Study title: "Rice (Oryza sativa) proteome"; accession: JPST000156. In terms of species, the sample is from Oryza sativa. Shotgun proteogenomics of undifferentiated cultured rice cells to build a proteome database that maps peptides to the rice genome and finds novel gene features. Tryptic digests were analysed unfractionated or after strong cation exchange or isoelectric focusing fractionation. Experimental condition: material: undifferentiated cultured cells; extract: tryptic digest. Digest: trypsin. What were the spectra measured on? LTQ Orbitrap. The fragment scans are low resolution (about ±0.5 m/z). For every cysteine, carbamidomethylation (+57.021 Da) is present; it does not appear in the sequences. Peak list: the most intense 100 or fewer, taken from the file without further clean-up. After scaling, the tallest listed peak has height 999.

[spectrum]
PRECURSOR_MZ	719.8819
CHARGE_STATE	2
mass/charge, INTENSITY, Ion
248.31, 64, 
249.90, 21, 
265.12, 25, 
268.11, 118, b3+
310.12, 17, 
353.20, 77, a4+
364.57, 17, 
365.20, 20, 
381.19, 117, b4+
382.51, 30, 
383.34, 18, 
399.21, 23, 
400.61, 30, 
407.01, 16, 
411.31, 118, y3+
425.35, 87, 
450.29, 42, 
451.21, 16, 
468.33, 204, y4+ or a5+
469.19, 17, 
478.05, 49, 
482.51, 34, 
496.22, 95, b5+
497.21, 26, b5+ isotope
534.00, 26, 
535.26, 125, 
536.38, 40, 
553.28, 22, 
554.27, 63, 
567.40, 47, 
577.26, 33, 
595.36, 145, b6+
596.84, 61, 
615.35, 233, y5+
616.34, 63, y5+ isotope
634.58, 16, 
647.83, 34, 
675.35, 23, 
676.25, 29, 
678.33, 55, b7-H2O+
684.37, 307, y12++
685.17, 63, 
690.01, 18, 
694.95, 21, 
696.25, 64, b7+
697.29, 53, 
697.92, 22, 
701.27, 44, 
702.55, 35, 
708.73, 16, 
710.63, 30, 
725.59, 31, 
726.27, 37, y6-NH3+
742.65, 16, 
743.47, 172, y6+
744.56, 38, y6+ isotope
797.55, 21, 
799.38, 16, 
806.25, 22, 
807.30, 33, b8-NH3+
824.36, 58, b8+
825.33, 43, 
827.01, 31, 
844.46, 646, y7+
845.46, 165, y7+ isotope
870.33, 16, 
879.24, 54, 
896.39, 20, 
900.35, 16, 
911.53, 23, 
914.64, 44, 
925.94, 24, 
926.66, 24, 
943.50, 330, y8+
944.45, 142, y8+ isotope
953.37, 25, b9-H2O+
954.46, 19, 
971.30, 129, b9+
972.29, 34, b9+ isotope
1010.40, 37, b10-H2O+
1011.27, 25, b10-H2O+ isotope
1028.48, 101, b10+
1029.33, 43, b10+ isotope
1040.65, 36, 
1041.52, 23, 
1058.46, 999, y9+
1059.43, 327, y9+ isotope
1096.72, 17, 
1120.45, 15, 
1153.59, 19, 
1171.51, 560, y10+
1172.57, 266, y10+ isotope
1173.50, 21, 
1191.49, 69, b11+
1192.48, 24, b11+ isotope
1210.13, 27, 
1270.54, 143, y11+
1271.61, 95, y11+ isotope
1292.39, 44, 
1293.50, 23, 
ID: APVIDVTQFGYTK - 0.99
Modified residues: none
Precursor error: -0.8 ppm
Intensity explained: 75%
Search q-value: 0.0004
Precursor neutral mass: 1437.749 Da